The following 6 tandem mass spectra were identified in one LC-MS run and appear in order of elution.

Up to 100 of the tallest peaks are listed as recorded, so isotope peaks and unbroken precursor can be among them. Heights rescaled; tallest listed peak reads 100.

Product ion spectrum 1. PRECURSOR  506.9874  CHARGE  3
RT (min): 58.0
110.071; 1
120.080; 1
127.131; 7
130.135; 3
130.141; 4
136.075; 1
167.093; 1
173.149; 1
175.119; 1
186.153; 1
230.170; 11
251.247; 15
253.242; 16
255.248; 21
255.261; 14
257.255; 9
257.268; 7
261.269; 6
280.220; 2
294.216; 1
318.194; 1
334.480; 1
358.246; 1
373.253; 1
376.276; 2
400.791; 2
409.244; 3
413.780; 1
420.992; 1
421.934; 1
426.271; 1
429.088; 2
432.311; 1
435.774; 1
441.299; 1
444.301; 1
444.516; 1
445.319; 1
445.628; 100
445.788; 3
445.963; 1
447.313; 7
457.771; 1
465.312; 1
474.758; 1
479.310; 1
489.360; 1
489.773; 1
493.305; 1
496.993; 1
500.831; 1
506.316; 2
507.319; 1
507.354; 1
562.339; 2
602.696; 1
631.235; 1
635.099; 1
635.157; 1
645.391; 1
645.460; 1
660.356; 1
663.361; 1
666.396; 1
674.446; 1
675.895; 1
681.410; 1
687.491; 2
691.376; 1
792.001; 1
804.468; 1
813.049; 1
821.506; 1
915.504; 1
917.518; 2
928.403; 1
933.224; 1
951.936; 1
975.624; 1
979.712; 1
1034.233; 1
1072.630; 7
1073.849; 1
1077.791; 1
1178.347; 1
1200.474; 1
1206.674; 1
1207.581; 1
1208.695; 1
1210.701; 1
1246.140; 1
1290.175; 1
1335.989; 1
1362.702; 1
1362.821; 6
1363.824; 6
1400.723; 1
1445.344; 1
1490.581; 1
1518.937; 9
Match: [TMT6plex]-K[TMT6plex]QIEN[Deamidated]AK[TMT6plex]
Estimated probability: 0.90
Annotation: tag ion 230.170, precursor 1518.937, reporter ion 127.131, y_2 447.313, b_5 1072.630, reporter ion 130.141, reporter ion 130.135, a_2 687.491, y_1 376.276, y_3 562.339, b_2++ 358.246, y_4 691.376, y_6-NH3 915.504, b_1++ 294.216, b_4++ 479.310, y_5 804.468

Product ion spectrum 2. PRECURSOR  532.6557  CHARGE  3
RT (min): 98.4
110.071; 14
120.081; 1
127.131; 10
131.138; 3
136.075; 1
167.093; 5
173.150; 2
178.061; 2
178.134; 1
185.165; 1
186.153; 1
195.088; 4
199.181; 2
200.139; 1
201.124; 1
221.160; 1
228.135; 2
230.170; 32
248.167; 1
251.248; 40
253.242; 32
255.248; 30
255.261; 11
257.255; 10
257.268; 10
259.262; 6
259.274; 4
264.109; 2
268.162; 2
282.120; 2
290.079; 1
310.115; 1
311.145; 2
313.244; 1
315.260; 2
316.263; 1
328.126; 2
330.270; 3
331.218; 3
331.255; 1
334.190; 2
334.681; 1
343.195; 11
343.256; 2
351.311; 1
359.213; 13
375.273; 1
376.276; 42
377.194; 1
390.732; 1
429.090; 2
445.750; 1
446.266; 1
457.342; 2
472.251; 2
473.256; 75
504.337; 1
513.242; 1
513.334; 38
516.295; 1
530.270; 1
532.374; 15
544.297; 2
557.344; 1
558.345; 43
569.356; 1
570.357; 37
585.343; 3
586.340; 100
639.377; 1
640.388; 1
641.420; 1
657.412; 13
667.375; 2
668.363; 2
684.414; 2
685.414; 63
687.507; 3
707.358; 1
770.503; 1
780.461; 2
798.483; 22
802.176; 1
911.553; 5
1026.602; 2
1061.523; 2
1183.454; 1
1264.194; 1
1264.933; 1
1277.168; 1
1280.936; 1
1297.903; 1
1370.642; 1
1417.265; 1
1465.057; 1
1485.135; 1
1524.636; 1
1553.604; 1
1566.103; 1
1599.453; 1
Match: [TMT6plex]-ENLVILN[Deamidated]GHK[TMT6plex]
Estimated probability: 0.99
Annotation: b_3 586.340, b_2 473.256, b_4 685.414, a_3 558.345, y_1 376.276, y_2 513.334, y_3 570.357, tag ion 230.170, precursor++ 798.483, Imm-H 110.071, b_1 359.213, a_4 657.412, y_4++ 343.195, reporter ion 127.131, y_6 911.553, int(GH-CO) 167.093, int(GH) 195.088, a_1 331.218, reporter ion 131.138, y_4-NH3 668.363, y_4-H2O 667.375, b_7 1026.602, int(NL) 228.135, int(N[Deamidated]GH) 310.115, int(NL-CO) 200.139, y_4-NH3++ 334.681

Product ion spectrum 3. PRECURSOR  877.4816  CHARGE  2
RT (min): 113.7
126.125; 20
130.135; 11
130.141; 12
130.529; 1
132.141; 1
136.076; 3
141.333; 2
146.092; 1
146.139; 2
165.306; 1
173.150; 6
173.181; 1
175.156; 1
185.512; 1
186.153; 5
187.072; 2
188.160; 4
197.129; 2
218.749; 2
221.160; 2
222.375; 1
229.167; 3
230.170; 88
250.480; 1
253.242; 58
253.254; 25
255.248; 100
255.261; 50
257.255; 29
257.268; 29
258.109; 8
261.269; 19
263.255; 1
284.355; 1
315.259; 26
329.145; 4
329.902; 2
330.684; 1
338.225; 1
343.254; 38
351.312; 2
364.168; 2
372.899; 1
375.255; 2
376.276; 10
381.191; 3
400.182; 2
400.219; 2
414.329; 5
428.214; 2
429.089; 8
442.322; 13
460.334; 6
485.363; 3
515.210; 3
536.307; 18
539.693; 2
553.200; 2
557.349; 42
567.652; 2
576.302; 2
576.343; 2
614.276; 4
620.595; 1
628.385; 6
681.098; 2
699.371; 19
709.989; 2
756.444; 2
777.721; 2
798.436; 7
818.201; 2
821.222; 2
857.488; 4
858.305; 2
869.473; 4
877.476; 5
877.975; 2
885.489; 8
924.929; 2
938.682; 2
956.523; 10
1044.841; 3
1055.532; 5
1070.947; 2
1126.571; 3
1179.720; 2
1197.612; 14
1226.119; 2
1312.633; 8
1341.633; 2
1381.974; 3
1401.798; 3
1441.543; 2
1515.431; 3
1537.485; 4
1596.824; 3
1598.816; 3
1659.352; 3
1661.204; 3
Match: [TMT6plex]-LVN[Deamidated]AAGEAVYC[Carbamidomethyl]K[TMT6plex]
Estimated probability: 0.99
Annotation: tag ion 230.170, b_3 557.349, b_1 343.254, a_1 315.259, reporter ion 126.125, y_3 699.371, y_2 536.307, y_9 1197.612, b_2 442.322, reporter ion 130.141, reporter ion 130.135, y_1 376.276, b_8 956.523, b_7 885.489, y_10 1312.633, int(N[Deamidated]AA) 258.109, y_4 798.436, b_4 628.385, a_2 414.329, precursor++ 877.476, y_7 1055.532, y_5 869.473, a_7 857.488, int(AAGE) 329.145, Imm-Y 136.076, y_8 1126.571, precursor++ isotope 877.975, b_6 756.444

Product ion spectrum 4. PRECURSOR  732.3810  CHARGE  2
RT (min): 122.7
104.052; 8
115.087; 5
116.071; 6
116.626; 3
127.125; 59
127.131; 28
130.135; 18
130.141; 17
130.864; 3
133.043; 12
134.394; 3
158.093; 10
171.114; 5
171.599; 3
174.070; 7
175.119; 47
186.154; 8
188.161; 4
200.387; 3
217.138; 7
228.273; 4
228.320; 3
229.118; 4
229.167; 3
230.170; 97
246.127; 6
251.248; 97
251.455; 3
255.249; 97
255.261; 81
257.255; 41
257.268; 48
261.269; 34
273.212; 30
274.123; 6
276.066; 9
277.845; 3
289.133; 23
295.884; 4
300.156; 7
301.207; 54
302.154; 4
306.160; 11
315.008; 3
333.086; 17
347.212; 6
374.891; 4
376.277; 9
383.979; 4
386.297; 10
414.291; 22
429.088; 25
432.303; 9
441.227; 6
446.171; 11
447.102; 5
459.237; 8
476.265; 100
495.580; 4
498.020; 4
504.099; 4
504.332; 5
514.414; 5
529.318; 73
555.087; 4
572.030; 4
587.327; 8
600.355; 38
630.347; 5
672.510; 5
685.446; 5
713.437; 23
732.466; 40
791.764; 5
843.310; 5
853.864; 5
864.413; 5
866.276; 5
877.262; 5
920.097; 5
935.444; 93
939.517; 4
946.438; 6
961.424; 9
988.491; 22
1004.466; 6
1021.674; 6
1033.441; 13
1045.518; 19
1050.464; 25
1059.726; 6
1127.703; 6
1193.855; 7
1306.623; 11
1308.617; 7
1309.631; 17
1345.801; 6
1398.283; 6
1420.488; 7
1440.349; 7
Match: [TMT6plex]-ALN[Deamidated]ALC[Carbamidomethyl]DGLMR
Estimated probability: 0.99
Annotation: y_4 476.265, tag ion 230.170, y_8 935.444, b_3 529.318, reporter ion 127.125, b_1 301.207, y_1 175.119, b_4 600.355, a_1 273.212, reporter ion 127.131, y_9 1050.464, y_2-NH3 289.133, b_5 713.437, b_2 414.291, b_7 988.491, b_8 1045.518, reporter ion 130.135, reporter ion 130.141, int(C[Carbamidomethyl]DG) 333.086, y_9-NH3 1033.441, Imm-C(cam) 133.043, int(LC[Carbamidomethyl]DG) 446.171, y_2 306.160, a_2 386.297, y_1-NH3 158.093, int(C[Carbamidomethyl]D) 276.066, y_4-NH3 459.237, Imm-M 104.052, int(LN[Deamidated]A) 300.156, int(LC[Carbamidomethyl]-CO) 246.127, int(LC[Carbamidomethyl]) 274.123, y_7 864.413, a_5 685.446, int(GL) 171.114, int(LN[Deamidated]) 229.118, int(GLM) 302.154

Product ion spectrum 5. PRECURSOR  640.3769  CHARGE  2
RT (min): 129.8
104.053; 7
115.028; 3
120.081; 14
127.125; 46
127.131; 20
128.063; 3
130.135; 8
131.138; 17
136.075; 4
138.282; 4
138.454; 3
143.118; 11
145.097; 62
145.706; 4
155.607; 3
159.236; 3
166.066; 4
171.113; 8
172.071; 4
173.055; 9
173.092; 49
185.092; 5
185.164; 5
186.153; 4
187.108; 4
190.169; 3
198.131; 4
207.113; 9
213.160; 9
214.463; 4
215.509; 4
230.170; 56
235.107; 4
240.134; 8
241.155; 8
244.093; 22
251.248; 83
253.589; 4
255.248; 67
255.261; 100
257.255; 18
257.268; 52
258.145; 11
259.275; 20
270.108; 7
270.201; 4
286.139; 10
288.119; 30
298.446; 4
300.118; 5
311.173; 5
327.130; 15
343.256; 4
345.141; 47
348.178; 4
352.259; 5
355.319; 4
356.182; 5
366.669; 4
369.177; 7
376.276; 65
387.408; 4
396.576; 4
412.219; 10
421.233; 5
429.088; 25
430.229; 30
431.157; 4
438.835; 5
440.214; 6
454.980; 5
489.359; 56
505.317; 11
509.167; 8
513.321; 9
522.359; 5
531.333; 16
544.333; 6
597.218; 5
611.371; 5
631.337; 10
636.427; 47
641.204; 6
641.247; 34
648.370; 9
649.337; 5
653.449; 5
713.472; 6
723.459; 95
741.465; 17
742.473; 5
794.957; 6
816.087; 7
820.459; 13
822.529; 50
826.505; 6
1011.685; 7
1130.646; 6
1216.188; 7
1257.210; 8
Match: TADGIVSFLK[TMT6plex]
Estimated probability: 0.99
Annotation: y_4 723.459, y_1 376.276, a_2 145.097, tag ion 230.170, y_2 489.359, y_5 822.529, b_2 173.092, y_3 636.427, b_4 345.141, reporter ion 127.125, b_3 288.119, int(ADG) 244.093, reporter ion 127.131, reporter ion 131.138, b_4-H2O 327.130, Imm-F 120.081, int(DGI) 286.139, reporter ion 130.135, b_3-H2O 270.108, b_5-H2O 440.214

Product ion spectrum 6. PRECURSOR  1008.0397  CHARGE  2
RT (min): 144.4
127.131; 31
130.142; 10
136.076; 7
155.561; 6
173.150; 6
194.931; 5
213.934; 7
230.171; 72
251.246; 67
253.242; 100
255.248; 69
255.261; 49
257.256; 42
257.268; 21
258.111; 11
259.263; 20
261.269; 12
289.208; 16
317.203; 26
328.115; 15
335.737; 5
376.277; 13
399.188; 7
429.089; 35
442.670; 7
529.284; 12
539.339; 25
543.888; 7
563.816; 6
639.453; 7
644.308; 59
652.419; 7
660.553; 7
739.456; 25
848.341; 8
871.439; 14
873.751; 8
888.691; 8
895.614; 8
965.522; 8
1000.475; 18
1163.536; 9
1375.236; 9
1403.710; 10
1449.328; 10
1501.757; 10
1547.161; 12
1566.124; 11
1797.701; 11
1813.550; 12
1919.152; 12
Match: [TMT6plex]-SPDDVQEYISIYK[TMT6plex]
Estimated probability: 0.99
Annotation: tag ion 230.171, b_4 644.308, reporter ion 127.131, b_1 317.203, y_4 739.456, y_2 539.339, b_7 1000.475, a_1 289.208, int(PDD) 328.115, b_6 871.439, y_1 376.277, b_3 529.284, reporter ion 130.142, b_8 1163.536, y_3 652.419, Imm-Y 136.076, y_7-H2O++ 563.816

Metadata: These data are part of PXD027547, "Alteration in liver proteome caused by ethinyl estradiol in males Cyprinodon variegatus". The sample was prepared from Cyprinodon variegatus. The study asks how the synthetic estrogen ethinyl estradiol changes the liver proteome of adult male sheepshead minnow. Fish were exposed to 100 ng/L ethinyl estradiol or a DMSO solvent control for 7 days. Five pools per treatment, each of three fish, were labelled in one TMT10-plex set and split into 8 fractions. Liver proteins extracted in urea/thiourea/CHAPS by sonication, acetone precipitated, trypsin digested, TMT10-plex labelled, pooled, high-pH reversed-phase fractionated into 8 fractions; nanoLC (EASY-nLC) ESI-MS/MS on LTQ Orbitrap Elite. Sample conditions: run type: fraction series; material: liver; sex: male; TMT mix: 5 ethinyl estradiol 100 ng/L pools and 5 solvent control (DMSO) pools; time: 7 days exposure. Proteins were digested with trypsin. The instrument was LTQ Orbitrap Elite.